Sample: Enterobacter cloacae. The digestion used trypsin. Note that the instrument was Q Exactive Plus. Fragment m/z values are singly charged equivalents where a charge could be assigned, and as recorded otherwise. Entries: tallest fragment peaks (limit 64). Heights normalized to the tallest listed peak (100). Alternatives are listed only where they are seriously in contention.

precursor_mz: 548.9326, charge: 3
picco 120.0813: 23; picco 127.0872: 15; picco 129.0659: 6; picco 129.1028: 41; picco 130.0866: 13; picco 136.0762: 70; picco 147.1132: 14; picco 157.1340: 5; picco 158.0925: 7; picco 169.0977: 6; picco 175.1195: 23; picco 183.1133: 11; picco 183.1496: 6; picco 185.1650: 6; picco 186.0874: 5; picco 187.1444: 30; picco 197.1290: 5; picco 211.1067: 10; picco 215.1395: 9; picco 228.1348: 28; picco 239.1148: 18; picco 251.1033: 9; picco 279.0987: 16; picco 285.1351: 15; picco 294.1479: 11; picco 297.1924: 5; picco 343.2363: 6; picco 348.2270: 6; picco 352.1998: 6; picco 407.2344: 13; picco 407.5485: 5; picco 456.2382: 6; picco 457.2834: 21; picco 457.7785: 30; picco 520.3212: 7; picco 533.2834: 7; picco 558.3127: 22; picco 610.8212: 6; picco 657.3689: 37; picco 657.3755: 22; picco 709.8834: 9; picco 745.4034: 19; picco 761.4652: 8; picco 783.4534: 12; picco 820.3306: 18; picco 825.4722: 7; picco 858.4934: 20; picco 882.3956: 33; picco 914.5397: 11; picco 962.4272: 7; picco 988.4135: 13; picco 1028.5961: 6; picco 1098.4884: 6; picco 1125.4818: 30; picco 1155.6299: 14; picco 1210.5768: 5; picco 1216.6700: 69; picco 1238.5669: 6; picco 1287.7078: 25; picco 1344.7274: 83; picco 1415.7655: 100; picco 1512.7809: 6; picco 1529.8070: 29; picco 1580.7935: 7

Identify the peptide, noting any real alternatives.
YDFHQEPAHILM[+15.9949]K
Confidence: confident

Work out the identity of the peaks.
120.0813 -> Imm-F; 129.1028 -> y1-H2O+; 130.0866 -> y1-NH3+; 136.0762 -> Imm-Y; 147.1132 -> y1+; 251.1033 -> a2+; 279.0987 -> b2+; 294.1479 -> y2+; 343.2363 -> y3-CH4SO+; 407.2344 -> y3+; 456.2382 -> y11+++; 520.3212 -> y4+; 533.2834 -> y9-NH3++; 657.3755 -> y5+; 761.4652 -> y7-CH4SO+; 820.3306 -> b6+; 825.4722 -> y7+; 988.4135 -> b8+; 1125.4818 -> b9+; 1155.6299 -> y10-CH4SO+; 1210.5768 -> a10+; 1238.5669 -> b10+